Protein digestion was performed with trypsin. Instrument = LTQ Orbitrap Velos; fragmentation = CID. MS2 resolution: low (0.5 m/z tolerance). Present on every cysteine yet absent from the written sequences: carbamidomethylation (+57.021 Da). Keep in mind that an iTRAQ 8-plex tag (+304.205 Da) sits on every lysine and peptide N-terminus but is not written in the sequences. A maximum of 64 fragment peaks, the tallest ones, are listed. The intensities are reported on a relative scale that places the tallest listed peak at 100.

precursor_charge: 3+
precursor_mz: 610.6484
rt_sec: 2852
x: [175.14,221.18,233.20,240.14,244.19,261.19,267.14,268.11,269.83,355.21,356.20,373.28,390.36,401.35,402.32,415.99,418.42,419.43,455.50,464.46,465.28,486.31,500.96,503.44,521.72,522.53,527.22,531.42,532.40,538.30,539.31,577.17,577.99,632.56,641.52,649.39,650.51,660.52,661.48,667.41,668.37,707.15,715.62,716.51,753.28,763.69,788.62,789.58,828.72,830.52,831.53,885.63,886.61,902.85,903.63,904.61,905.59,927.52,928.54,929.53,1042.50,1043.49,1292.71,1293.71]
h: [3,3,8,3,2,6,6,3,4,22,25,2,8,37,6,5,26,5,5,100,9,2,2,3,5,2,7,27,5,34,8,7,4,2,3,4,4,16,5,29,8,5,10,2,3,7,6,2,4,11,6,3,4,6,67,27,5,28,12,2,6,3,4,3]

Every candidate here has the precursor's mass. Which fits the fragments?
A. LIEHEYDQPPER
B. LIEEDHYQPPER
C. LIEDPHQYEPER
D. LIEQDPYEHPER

It's D: LIEQDPYEHPER.

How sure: 99%
Matched peaks: 175.14 [y1], 269.83 [y4++], 390.36 [a1], 401.35 [y3], 402.32 [y3 iso1], 415.99 [y6++], 418.42 [b1], 419.43 [b1 iso1], 464.46 [y7++], 500.96 [b6++], 503.44 [a2], 531.42 [b2], 532.40 [b2 iso1], 538.30 [y4], 539.31 [y4 iso1], 632.56 [a3], 649.39 [y5-H2O], 660.52 [b3], 661.48 [b3 iso1], 667.41 [y5], 668.37 [y5 iso1], 715.62 [b9++], 788.62 [b4], 789.58 [b4 iso1], 828.72 [b11++], 830.52 [y6], 831.53 [y6 iso1], 885.63 [b5-H2O], 886.61 [b5-NH3], 903.63 [b5], 904.61 [b5 iso1], 927.52 [y7], 928.54 [y7 iso1], 1042.50 [y8], 1043.49 [y8 iso1], 1292.71 [b8], 1293.71 [b8 iso1]